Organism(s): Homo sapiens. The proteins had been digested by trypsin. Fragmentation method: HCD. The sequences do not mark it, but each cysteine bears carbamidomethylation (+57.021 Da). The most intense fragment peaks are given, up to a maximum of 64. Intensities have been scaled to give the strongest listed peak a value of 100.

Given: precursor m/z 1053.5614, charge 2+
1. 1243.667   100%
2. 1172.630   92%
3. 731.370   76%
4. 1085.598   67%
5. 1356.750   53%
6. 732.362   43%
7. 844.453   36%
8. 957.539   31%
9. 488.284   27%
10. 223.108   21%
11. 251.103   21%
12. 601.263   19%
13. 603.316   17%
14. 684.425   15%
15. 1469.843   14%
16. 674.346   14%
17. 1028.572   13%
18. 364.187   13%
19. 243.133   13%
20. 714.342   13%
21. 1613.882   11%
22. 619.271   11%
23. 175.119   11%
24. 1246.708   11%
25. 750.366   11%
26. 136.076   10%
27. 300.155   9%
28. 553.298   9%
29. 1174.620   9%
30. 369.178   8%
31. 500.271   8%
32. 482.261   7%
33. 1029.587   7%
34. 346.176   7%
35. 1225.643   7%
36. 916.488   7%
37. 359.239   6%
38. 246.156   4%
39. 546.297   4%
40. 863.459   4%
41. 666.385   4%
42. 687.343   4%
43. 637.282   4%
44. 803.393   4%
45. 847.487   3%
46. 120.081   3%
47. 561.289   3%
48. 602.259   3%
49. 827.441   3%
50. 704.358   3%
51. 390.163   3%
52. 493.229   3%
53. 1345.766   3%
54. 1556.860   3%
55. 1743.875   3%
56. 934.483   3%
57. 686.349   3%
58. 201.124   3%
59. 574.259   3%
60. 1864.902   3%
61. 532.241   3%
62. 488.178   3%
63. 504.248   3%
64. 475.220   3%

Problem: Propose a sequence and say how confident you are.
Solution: SYLEGSLLASGALLGADELAR
Posterior probability: 99%

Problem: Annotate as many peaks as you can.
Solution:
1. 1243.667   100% y13
2. 1172.630   92% y12
3. 731.370   76% y7
4. 1085.598   67% y11
5. 1356.750   53% y14
6. 732.362   43% b7-H2O
7. 844.453   36% y8
8. 957.539   31% y9
9. 488.284   27% y4
10. 223.108   21% a2
11. 251.103   21% b2
12. 601.263   19% ?
13. 603.316   17% y5
14. 684.425   15% ?
15. 1469.843   14% y15
16. 674.346   14% y6
17. 1028.572   13% y10
18. 364.187   13% b3
19. 243.133   13% internal LE
20. 714.342   13% y7-NH3
21. 1613.882   11% y17
22. 619.271   11% b6-H2O
23. 175.119   11% y1
24. 1246.708   11% ?
25. 750.366   11% b7
26. 136.076   10% immonium Y
27. 300.155   9% internal LEG
28. 553.298   9% ?
29. 1174.620   9% ?
30. 369.178   8% ?
31. 500.271   8% ?
32. 482.261   7% ?
33. 1029.587   7% ?
34. 346.176   7% b3-H2O
35. 1225.643   7% y13-H2O
36. 916.488   7% b9-H2O
37. 359.239   6% y3
38. 246.156   4% y2
39. 546.297   4% ?
40. 863.459   4% b8
41. 666.385   4% ?
42. 687.343   4% ?
43. 637.282   4% b6
44. 803.393   4% ?
45. 847.487   3% ?
46. 120.081   3% ?
47. 561.289   3% ?
48. 602.259   3% ?
49. 827.441   3% ?
50. 704.358   3% ?
51. 390.163   3% ?
52. 493.229   3% b4
53. 1345.766   3% ?
54. 1556.860   3% y16
55. 1743.875   3% ?
56. 934.483   3% b9
57. 686.349   3% ?
58. 201.124   3% internal SL
59. 574.259   3% ?
60. 1864.902   3% ?
61. 532.241   3% b5-H2O
62. 488.178   3% ?
63. 504.248   3% ?
64. 475.220   3% b4-H2O